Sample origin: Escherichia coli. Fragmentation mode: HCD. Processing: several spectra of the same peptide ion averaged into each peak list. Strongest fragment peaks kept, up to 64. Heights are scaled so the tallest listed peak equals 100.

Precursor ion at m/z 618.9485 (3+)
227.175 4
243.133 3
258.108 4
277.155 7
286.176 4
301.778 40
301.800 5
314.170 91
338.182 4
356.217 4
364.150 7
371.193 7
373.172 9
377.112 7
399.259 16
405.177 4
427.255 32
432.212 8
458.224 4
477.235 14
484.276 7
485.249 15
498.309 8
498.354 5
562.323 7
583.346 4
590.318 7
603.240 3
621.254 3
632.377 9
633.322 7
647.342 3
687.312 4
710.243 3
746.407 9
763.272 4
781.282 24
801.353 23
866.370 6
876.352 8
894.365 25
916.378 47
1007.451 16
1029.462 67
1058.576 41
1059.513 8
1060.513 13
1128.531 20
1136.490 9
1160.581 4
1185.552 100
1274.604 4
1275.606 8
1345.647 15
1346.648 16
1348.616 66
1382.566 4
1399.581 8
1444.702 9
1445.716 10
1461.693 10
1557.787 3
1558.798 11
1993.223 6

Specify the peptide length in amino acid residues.
Residues: 15.

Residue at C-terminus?
It is arginine (R).

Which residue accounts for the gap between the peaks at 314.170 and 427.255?
Spacing 113.085 -> leucine or isoleucine (L/I), residue mass 113.084.

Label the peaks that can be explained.
y2 +YR: 338.182
y3 +F: 485.249
y5 +SD: 687.312
y6 +N: 801.353
y7 +D: 916.378
y8 +I: 1029.462
y9 +V: 1128.531
y10 +G: 1185.552
b3 +AEL: 314.170
b4 +L: 427.255
a3: 286.176
a4: 399.259
internal LL: 227.175
internal EL: 243.133
internal ELL: 356.217

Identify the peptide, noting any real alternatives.
AELLY(+79.97)GVIDNSDFYR - very high

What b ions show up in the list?
b3 and b4.

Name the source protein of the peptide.
Phosphoserine aminotransferase (serC, P23721), residues 273 to 287.

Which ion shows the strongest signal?
That peak, m/z 1185.552, is y10: the last 10 residues (GVIDNSDFYR), charge 1+.